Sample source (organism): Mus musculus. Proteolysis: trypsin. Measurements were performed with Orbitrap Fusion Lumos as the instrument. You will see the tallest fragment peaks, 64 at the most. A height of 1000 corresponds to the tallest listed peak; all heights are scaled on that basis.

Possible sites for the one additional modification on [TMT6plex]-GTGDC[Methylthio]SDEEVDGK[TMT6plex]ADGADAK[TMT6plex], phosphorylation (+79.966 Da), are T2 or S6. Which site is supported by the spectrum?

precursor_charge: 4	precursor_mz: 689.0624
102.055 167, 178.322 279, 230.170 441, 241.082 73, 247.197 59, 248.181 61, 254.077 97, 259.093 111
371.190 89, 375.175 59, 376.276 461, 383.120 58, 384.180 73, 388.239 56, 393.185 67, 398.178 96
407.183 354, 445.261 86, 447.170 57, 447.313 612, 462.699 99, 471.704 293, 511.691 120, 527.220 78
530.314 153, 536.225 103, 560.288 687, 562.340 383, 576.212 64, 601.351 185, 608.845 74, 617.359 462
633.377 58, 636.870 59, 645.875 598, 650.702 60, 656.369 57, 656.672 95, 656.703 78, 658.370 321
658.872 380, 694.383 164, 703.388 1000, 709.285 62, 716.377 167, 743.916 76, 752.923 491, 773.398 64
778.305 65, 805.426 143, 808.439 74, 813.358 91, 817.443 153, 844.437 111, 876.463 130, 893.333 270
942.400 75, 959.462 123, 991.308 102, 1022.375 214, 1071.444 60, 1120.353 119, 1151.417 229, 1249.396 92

b3+ at 445.261, b4+ at 560.288 and b5+ at 709.285 can be explained by S6 but not by T2. Answer: S6 ([TMT6plex]-GTGDC[Methylthio]S[Phospho]DEEVDGK[TMT6plex]ADGADAK[TMT6plex]).

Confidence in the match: 99%
Fragment assignments:
102.055  immonium E
230.170  tag ion
241.082  int. EE-H2O
259.093  int. EE
376.276  y1+
388.239  b2+
445.261  b3+
447.313  y2+
530.314  int. DGK[TMT6plex]
560.288  b4+
562.340  y3+
601.351  int. DGK[TMT6plex]A
608.845  y8-NH3++
617.359  y8++
633.377  y4+
636.870  y9-H2O++
645.875  y9++
694.383  y10-H2O++
703.388  y10++
709.285  b5+
743.916  y11-H2O++
752.923  y11++
778.305  b6-H3PO4+
805.426  y6+
808.439  y12-H2O++
817.443  y12++
876.463  y7+
893.333  b7-H3PO4+
991.308  b7+
1022.375  b8-H3PO4+
1120.353  b8+
1151.417  b9-H3PO4+
1249.396  b9+